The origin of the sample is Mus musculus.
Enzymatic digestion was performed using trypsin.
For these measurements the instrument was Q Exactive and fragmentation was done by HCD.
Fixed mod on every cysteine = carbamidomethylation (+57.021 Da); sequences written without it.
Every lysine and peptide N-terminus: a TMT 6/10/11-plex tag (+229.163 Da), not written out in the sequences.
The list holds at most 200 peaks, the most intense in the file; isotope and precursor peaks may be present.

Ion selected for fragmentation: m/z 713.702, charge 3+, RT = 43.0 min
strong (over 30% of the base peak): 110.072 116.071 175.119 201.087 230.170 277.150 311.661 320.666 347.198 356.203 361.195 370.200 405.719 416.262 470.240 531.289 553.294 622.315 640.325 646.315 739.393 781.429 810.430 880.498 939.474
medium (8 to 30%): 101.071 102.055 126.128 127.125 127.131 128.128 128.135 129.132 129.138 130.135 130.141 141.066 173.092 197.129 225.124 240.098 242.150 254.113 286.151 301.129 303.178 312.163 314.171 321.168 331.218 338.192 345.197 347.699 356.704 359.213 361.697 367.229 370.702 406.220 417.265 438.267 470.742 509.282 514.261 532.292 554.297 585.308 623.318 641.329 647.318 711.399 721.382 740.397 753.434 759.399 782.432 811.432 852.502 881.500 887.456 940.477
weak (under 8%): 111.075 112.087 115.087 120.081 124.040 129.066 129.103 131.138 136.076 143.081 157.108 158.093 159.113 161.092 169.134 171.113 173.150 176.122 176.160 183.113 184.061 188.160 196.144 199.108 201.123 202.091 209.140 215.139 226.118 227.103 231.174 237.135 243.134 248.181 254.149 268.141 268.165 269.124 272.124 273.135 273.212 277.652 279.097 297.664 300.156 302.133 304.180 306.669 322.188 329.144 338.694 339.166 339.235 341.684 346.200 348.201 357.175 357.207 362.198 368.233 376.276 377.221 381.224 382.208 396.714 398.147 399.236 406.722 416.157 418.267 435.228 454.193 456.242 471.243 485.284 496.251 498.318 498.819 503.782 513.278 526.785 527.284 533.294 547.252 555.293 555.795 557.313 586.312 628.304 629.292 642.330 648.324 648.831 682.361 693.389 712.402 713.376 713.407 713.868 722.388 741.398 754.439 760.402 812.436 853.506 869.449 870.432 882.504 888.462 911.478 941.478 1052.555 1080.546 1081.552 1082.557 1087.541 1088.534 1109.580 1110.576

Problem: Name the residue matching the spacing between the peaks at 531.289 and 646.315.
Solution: The spacing comes out at 115.026. That corresponds to aspartate (D), residue mass 115.027.

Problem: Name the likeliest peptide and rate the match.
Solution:
- HADTVAELGEQIDN[+0.9840]LQR	high

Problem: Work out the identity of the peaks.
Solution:
175.119	y1
303.178	y2
416.262	y3
531.289	y4
646.315	y5
759.399	y6
887.456	y7
367.229	b1
438.267	b2
553.294	b3
277.150	b3^2+
157.108	y1-18
158.093	y1-17
286.151	y2-17
399.236	y3-17
513.278	y4-18
514.261	y4-17
628.304	y5-18
629.292	y5-17
869.449	y7-18
870.432	y7-17
435.228	y7-18^2+
339.235	a1
300.156	int(VAE)
314.171	int(AEL)
357.175	int(QID)
101.071	imm(Q)
102.055	imm(E)
110.072	imm(H)
112.087	imm(R-17)
230.170	cleaved tag
126.128	tag reporter
127.125	tag reporter
127.131	tag reporter
128.128	tag reporter
128.135	tag reporter
129.132	tag reporter
129.138	tag reporter
130.135	tag reporter
130.141	tag reporter
131.138	tag reporter
111.075	imm(H) 13C
176.122	y1 13C
231.174	cleaved tag 13C
277.652	b3^2+ 13C
304.180	y2 13C
368.233	b1 13C
417.265	y3 13C
418.267	y3 13C2
532.292	y4 13C
533.294	y4 13C2
554.297	b3 13C
647.318	y5 13C
648.324	y5 13C2
760.402	y6 13C
888.462	y7 13C